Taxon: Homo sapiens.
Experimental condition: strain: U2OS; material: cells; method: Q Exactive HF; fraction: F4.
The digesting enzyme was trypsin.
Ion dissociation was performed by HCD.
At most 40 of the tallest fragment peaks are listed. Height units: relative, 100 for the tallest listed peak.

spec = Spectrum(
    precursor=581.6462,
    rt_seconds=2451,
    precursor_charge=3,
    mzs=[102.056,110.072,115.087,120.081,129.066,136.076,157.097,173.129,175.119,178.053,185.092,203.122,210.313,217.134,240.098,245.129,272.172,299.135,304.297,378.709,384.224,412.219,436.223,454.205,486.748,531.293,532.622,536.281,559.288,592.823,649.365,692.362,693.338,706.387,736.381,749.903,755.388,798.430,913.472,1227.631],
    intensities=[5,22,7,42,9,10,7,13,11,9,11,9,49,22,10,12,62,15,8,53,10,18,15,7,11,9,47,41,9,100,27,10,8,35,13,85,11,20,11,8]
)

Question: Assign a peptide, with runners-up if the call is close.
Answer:
#1 FPSNIIVTN(deam)GAAREPR [99%]

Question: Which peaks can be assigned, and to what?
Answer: 102.056 -> imm. E; 120.081 -> imm. F; 129.066 -> int GA; 157.097 -> int PS-CO; 175.119 -> y1; 185.092 -> int PS; 217.134 -> a2; 245.129 -> b2; 272.172 -> y2; 299.135 -> int PSN; 378.709 -> y7++; 412.219 -> int PSNI; 436.223 -> y8++; 486.748 -> y9++; 531.293 -> a5; 532.622 -> y15+++; 536.281 -> y10++; 559.288 -> b5; 592.823 -> y11++; 649.365 -> y12++; 706.387 -> y13++; 736.381 -> b14++; 749.903 -> y14++; 798.430 -> y15++